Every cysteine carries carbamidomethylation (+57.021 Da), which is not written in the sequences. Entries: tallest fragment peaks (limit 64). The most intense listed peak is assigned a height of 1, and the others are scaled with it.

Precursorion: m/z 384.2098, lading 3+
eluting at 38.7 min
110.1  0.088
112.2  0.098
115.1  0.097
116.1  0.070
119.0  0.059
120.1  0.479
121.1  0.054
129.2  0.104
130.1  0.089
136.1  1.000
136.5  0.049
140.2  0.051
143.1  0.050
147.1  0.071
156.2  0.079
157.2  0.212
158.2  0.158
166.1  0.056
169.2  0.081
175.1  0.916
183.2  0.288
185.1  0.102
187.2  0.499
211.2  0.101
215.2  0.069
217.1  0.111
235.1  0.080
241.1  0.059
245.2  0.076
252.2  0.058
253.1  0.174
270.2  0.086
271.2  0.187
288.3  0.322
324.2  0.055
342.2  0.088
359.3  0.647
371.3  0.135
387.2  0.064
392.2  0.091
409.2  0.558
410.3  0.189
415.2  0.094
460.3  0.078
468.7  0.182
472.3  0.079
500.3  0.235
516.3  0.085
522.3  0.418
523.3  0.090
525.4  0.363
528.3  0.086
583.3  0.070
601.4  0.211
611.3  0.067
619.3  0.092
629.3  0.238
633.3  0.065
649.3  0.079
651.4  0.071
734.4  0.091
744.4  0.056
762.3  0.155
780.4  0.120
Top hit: TLREEYAIR (confidence 99%)
Calculated monoisotopic mass: 1149.6142 Da; Mass error: -5.8 ppm; Bonds covered: 8 of 8; Species: Prymnesium parvum; Neutral mass: 1149.608 Da; Order not fixed by the main ion series: none
Annotated peaks:
110.1  0.088 none
112.2  0.098 none
115.1  0.097 none
116.1  0.070 none
119.0  0.059 none
120.1  0.479 none
121.1  0.054 none
129.2  0.104 none
130.1  0.089 none
136.1  1.000 immonium Y
136.5  0.049 none
140.2  0.051 none
143.1  0.050 none
147.1  0.071 none
156.2  0.079 none
157.2  0.212 none
158.2  0.158 none
166.1  0.056 none
169.2  0.081 none
175.1  0.916 y1
183.2  0.288 none
185.1  0.102 none
187.2  0.499 a2
211.2  0.101 none
215.2  0.069 b2
217.1  0.111 none
235.1  0.080 none
241.1  0.059 none
245.2  0.076 none
252.2  0.058 none
253.1  0.174 none
270.2  0.086 y2-H2O
271.2  0.187 y2-NH3
288.3  0.322 y2
324.2  0.055 none
342.2  0.088 none
359.3  0.647 y3
371.3  0.135 b3
387.2  0.064 none
392.2  0.091 none
409.2  0.558 none
410.3  0.189 none
415.2  0.094 none
460.3  0.078 none
468.7  0.182 y7 2+
472.3  0.079 none
500.3  0.235 b4
516.3  0.085 none
522.3  0.418 y4
523.3  0.090 y4 isotope
525.4  0.363 y8 2+
528.3  0.086 none
583.3  0.070 none
601.4  0.211 none
611.3  0.067 b5-H2O
619.3  0.092 none
629.3  0.238 b5
633.3  0.065 none
649.3  0.079 none
651.4  0.071 y5
734.4  0.091 none
744.4  0.056 none
762.3  0.155 none
780.4  0.120 y6

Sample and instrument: The origin of the sample is Prymnesium parvum. Recorded for this sample: strain: 12B1; material: lyophilized cell pellet; extract: tryptic peptides (urea/SDS lysate). The peptides result from digestion with trypsin. The mass spectrometer used was Orbitrap Fusion, with HCD as the fragmentation method. Expect fragment mass errors of up to 0.5 m/z.